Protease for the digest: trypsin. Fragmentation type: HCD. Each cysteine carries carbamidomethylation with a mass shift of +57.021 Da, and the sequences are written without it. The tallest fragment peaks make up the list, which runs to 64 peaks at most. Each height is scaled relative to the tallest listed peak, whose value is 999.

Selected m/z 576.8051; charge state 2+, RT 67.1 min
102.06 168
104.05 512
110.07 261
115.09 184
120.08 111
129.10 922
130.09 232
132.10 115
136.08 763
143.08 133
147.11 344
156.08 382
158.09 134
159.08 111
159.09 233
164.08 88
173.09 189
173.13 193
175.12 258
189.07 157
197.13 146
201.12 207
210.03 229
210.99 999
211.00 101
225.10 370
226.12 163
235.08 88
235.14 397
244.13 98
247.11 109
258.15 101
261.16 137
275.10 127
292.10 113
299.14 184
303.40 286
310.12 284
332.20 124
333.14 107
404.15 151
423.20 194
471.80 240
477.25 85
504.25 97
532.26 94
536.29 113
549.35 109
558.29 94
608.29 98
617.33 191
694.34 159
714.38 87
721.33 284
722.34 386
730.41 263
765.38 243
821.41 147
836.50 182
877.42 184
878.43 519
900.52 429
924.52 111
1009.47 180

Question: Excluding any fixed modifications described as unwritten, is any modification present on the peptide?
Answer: Yes. Present: deamidation on N1.

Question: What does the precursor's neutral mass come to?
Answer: Applying (m/z − 1.00728) × 2 yields 1151.596 Da.

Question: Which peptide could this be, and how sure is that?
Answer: N[Deamidated]HGIILGDANK 99%

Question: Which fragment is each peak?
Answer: 129.10 [y1-H2O], 900.52 [y9], 225.10 [a2], 147.11 [y1], 310.12 [b3], 730.41 [y7], 110.07 [immonium H], 130.09 [y1-NH3], 423.20 [b4], 617.33 [y6], 261.16 [y2], 332.20 [y3], 292.10 [b3-H2O], 536.29 [b5], 244.13 [y2-NH3], 504.25 [y5], 235.08 [b2-H2O]

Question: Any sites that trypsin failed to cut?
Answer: No missed cleavages.

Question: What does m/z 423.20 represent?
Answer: The peak at m/z 423.20 comes from b4, that is, the first 4 residues (NHGI), charge 1+.

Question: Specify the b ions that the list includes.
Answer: b3, b4 and b5.

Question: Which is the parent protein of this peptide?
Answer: Probable methylmalonate-semialdehyde/malonate-semialdehyde dehydrogenase [acylating], mitochondrial (CG17896, Q7KW39), residues 274 to 284; it is shared, with other genes numbering 2.